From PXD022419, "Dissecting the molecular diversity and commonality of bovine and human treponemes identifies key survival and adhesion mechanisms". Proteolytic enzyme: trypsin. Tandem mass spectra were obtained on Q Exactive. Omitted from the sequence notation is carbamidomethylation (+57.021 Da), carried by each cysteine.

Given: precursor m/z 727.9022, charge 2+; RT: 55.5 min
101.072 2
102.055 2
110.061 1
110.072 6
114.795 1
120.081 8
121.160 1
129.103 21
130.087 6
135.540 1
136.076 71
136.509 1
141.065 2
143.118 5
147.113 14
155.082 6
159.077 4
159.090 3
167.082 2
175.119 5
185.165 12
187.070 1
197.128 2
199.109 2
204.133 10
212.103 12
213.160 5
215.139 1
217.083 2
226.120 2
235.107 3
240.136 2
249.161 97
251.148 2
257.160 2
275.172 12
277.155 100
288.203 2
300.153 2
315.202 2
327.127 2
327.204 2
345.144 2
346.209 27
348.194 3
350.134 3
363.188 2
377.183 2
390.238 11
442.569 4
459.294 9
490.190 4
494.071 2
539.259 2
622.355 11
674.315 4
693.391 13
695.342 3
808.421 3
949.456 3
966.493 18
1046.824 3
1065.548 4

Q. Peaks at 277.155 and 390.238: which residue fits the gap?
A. Subtraction gives 113.083, which matches the residue mass of leucine or isoleucine (L/I) (113.084).

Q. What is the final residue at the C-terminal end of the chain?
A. Lysine (K)

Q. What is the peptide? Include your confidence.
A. IYLVGTN(+0.98)AYIAAGK
Match probability: 99%

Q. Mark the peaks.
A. 277.155 (b2) | 249.161 (a2) | 136.076 (immonium Y) | 346.209 (y4) | 129.103 (y1-H2O) | 966.493 (y10) | 147.113 (y1) | 693.391 (y7) | 275.172 (y3) | 185.165 (int(LV-CO)) | 390.238 (b3) | 622.355 (y6) | 204.133 (y2) | 459.294 (y5) | 130.087 (y1-NH3) | 213.160 (int(LV)) | 159.077 (int(GT)) | 1065.548 (y11) | 348.194 (int(AYI)) | 808.421 (y8) | 949.456 (y10-NH3) | 235.107 (int(AY)) | 350.134 (int(N(+0.98)AY)) | 141.065 (int(GT-H2O)) | 257.160 (y3-H2O) | 345.144 (int(GTN(+0.98)A)) | 217.083 (int(TN(+0.98))) | 187.070 (int(N(+0.98)A))

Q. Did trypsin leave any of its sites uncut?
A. No site was missed.